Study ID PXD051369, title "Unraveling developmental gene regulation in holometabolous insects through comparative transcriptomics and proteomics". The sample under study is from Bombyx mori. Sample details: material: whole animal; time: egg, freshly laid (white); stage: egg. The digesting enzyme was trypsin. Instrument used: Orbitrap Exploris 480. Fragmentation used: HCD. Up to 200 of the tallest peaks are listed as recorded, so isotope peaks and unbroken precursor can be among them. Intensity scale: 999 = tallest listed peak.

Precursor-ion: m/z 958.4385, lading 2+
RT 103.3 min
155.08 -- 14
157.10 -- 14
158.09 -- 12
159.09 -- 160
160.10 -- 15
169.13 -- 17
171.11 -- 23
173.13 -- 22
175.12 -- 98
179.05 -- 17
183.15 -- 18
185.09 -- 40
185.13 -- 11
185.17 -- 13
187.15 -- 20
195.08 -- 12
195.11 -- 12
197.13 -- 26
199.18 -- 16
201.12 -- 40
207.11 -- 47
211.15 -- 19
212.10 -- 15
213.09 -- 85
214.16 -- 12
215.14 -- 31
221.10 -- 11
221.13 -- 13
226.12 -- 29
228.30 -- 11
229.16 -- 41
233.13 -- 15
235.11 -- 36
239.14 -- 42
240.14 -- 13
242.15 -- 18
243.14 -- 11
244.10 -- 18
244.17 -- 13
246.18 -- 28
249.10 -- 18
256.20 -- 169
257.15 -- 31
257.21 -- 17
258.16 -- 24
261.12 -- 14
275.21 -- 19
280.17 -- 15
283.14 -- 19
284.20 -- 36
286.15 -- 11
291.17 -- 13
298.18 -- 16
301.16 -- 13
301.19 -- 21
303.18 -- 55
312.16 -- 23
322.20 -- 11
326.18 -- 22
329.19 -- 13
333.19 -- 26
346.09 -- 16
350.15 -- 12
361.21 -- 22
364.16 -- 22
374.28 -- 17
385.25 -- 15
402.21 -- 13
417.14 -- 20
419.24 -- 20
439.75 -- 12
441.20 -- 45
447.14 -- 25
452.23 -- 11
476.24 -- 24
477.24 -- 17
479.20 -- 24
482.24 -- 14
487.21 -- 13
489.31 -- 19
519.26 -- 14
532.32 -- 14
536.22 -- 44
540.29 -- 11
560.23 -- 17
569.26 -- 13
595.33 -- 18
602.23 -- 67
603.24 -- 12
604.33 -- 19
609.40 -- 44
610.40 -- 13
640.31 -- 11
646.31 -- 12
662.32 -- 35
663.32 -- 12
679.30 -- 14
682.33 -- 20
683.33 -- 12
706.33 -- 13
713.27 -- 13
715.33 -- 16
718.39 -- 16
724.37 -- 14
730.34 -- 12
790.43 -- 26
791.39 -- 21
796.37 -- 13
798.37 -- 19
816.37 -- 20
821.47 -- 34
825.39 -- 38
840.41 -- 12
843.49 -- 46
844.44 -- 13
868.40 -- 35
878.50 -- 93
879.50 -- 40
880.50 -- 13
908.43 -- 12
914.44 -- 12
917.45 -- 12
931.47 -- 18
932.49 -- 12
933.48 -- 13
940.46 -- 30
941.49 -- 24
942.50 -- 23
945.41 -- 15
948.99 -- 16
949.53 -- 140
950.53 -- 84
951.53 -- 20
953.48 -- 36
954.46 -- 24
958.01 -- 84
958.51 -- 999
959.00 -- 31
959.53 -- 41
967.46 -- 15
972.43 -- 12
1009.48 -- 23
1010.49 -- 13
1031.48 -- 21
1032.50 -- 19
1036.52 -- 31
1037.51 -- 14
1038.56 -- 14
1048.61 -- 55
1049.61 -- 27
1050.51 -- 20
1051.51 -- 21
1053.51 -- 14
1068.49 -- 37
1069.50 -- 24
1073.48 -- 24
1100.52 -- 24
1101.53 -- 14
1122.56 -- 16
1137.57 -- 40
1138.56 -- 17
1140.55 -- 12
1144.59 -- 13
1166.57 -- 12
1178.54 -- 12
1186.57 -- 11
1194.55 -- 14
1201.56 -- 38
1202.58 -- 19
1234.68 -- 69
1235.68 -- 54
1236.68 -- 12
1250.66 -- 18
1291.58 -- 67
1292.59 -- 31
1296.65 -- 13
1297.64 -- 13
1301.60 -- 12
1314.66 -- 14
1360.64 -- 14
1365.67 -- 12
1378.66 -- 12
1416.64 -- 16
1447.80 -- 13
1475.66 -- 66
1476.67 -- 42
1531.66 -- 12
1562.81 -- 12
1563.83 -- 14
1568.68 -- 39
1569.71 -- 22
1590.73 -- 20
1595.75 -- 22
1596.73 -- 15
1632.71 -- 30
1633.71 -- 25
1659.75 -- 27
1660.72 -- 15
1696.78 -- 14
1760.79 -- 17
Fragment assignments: imm W 159.09, y1 175.12, b2 213.09, y9 1291.58, y11 1475.66, y2 303.18, b4 441.20, y11 M+1 1476.67, a2 185.09, y6 868.40, b3 326.18, y7 1031.48, y5 682.33, y12 1590.73, y14 1760.79, a3 298.18, imm W M+1 160.10, y4 519.26, y8 1194.55, y5 M+1 683.33, b2-H2O 195.08, y1-NH3 158.09, y2-NH3 286.15
Candidates, best first:
1) (+26)-EGIDPSPYYWYTDQR [90%]
Backbone bonds with an ion: 12 of 14
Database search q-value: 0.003
Protein match: Asparagine--tRNA ligase, cytoplasmic (A0A8R2AHG8)
Species: Bombyx mori
Measured neutral mass: 1914.862 Da
Residues the ladder does not order: P5-S6, T12-D13